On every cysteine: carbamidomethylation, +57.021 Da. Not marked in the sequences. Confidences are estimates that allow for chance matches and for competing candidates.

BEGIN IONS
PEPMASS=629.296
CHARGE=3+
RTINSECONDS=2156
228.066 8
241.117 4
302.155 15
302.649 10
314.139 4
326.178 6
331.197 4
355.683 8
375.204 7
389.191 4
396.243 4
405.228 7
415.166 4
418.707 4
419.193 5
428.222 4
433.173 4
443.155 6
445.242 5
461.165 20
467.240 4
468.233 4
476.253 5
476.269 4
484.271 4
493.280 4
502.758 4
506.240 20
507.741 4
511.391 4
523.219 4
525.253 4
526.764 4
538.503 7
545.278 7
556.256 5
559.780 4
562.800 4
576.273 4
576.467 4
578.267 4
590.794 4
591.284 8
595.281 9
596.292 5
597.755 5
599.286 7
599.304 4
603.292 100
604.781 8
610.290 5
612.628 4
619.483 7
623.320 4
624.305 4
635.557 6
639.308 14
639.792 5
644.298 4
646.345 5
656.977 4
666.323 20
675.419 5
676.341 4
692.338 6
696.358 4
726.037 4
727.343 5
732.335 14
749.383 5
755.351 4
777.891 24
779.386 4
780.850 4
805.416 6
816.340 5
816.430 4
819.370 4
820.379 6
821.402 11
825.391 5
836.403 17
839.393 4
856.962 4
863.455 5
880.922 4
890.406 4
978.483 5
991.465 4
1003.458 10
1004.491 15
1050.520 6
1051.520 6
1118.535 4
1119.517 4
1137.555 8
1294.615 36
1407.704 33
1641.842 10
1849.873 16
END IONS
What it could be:
1. EDSFLPHGLASEPMAER 0.99
Formula: C81H124N22O28S
Stretches of unproven order: E1-D2, H7-L9, A15-R17
Assigned peaks:
y3	375.204
y4	506.240
y5	603.292
y5^2+	302.155
y6	732.335
y7	819.370
y8	890.406
y11^2+	599.286
y12	1294.615
y13	1407.704
y14^2+	777.891
y15^2+	821.402
y12-NH3^2+	639.308
b4-H2O	461.165
b9-H2O	978.483
b10-H2O^2+	525.253
internal-SFLP	445.242

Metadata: Taxon: Caulobacter vibrioides NA1000. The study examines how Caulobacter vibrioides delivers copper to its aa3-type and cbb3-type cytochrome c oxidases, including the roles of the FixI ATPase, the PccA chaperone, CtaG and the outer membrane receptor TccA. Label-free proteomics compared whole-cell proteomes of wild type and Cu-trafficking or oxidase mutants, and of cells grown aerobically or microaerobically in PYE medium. Conditions of this sample: strain: NA1000; material: whole cells. Peptides were generated by digestion with trypsin. Measured on timsTOF Pro.